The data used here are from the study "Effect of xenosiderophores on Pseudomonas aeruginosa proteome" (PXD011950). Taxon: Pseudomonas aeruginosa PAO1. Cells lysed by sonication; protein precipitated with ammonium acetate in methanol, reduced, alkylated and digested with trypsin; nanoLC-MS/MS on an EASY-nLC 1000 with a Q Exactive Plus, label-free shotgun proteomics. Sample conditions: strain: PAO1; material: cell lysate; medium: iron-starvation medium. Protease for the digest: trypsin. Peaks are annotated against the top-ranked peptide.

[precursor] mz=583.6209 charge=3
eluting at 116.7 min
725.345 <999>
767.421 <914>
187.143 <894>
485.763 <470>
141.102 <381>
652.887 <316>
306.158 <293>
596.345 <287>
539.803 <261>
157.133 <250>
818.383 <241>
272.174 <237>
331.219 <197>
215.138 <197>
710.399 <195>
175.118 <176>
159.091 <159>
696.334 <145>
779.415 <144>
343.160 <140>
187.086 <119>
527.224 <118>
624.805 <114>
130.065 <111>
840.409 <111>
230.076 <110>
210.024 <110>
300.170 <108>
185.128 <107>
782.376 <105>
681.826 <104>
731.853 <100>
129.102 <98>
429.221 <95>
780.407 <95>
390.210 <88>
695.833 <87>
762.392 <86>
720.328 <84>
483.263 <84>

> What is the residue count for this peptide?
13 residues in total.

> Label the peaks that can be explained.
y1 at 175.118, y2 at 331.219, y6²⁺ at 429.221, y7²⁺ at 485.763, y9²⁺ at 624.805, y10²⁺ at 681.826, y11²⁺ at 725.345, y12²⁺ at 818.383, b2 at 300.170, y6-NH3 at 840.409, a2 at 272.174, int(PWQD) at 527.224, imm W at 159.091

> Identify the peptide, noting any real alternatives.
LWSNYDLPWQDRR - 0.99

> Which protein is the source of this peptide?
Fe(3+)-pyochelin receptor (fptA, P42512), residues 625 to 637.

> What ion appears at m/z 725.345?
You are looking at y11²⁺ at m/z 725.345, which corresponds to the last 11 residues (SNYDLPWQDRR), charge 2+.